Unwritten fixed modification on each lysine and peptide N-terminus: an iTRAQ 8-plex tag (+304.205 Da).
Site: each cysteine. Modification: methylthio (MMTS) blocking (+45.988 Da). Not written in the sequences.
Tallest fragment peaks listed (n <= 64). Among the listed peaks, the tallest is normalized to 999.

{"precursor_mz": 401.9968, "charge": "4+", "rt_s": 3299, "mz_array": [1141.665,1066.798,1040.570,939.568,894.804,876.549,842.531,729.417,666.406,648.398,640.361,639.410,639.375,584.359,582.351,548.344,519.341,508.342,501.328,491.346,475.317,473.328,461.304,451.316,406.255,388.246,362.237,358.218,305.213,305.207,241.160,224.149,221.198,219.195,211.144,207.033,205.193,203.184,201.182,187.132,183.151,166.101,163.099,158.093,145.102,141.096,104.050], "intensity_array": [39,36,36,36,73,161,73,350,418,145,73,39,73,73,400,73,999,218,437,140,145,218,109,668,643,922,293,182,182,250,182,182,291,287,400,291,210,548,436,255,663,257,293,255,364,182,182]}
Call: TIFPLFMK
Match probability: 0.99
Monoisotopic mass: 1603.9621 Da
Bond coverage: 6 of 7
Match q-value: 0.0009
Protein match: Beta-catenin-like protein 1 (CTNNBL1, Q8WYA6)
Protein positions: 381-388
Order taken from the database: P4-L5
Labelled peaks: 519.341 (b2); 451.316 (y1); 406.255 (b1); 501.328 (b2-H2O); 666.406 (b3); 582.351 (y2); 729.417 (y3); 104.050 (M immonium); 876.549 (b5); 648.398 (b3-H2O); 491.346 (a2); 939.568 (y5)

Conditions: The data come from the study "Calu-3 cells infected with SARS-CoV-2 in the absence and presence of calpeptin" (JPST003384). Source organism: Homo sapiens. Recorded for this sample: strain: Calu-3; material: cells. Protease used: trypsin. Instrument for these spectra: TripleTOF 5600.